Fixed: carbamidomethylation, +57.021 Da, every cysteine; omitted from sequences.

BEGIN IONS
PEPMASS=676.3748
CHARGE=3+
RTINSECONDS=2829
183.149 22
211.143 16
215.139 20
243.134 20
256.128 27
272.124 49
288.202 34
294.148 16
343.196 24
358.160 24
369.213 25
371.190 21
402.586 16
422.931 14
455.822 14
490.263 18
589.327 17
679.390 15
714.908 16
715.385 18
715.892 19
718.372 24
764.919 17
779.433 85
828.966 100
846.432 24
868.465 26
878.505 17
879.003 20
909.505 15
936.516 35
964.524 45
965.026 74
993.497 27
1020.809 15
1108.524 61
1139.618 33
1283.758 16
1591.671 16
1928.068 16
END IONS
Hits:
1) VGDVVEAVILTLDREDRK, probability 90%
PTMs: none | Chemical formula: C87H151N25O30 | Calculated mass: 2026.1059 Da | Error: -1.6 ppm | Share of listed intensity explained: 43% | Protein's organism: Flavobacterium johnsoniae
Fragment ions:
- 272.12: b3
- 343.20: y5-H2O(2+)
- 371.19: b4
- 679.39: y11(2+)
- 714.91: y12(2+)
- 779.43: y13(2+)
- 828.97: y14(2+)
- 878.51: y15(2+)
- 879.00: y15(2+) isotope
- 964.52: y17(2+)
- 965.03: y17(2+) isotope
- 1928.07: y17

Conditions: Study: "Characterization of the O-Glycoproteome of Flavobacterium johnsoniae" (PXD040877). Organism of origin: Flavobacterium johnsoniae UW101. Experimental condition: strain: UW101; extract: SDS-PAGE gel bands, trypsin digest. The peptides come from proteins digested with trypsin. Spectrometer: Orbitrap Fusion Lumos.